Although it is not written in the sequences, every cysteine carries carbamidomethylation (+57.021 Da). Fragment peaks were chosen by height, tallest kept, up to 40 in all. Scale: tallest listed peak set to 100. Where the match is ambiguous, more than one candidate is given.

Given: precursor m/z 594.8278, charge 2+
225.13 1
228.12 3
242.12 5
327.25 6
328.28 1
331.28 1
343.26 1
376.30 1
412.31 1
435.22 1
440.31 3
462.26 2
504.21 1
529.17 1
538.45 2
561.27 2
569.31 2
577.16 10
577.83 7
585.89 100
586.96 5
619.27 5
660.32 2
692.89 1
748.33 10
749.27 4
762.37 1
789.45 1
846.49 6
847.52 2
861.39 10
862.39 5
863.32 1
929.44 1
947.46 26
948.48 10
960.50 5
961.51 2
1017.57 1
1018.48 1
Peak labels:
| m/z | ion |
|---|---|
| 225.13 | b2-NH3 |
| 228.12 | y2-H2O |
| 242.12 | b2 |
| 462.26 | y4 |
| 538.45 | y10^2 |
| 561.27 | y5 |
| 585.89 | p-H2O^2 |
| 660.32 | y6 |
| 846.49 | y8 |
| 847.52 | y8 iso1 |
| 947.46 | y9 |
| 948.48 | y9 iso1 |
Sequences that fit:
#1 LQTGEVVESVK (0.99)
Mods: none
Molecular formula: C51H89N13O19
Monoisotopic mass: 1187.6398 Da
Error: +1.1 ppm
Cleavages seen: 6 of 10
Precursor neutral mass: 1187.641 Da
Stretches of unproven order: G4-E5, E8-K11

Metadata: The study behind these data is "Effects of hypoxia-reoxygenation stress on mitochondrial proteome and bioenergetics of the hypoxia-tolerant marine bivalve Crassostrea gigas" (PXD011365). The analysed material came from Magallana gigas. The protein sample was treated with trypsin for digestion. The fragment scans are low resolution (about ±0.5 m/z).